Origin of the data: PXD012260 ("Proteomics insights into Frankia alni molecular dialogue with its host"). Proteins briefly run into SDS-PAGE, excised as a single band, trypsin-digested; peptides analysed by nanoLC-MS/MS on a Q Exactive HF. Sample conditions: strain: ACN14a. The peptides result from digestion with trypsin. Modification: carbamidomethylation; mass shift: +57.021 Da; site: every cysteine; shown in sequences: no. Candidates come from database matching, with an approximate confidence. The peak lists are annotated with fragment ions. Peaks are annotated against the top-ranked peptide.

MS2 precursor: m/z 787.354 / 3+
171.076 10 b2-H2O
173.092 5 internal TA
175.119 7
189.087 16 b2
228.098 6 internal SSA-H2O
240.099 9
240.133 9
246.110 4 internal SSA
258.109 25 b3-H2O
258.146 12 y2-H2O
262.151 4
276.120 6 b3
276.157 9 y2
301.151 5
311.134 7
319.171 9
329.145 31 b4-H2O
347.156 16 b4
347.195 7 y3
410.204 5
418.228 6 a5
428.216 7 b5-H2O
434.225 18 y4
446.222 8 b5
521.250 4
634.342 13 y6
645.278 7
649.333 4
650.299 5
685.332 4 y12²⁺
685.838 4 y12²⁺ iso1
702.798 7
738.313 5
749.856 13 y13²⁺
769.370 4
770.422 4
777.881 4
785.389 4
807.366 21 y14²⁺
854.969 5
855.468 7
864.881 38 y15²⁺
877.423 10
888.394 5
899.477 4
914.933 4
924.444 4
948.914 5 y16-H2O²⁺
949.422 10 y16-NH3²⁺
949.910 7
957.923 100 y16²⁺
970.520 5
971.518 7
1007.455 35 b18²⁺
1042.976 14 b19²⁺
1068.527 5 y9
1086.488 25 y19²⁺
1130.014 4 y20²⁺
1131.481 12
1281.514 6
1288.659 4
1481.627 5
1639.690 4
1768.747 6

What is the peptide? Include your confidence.
TSSAVWDDETAERYDSISAEK
Confidence in the match: 99%

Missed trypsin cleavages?
1 missed: after R13.

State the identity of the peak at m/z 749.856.
The signal at m/z 749.856 is annotated y13²⁺: the last 13 residues (ETAERYDSISAEK), charge 2+.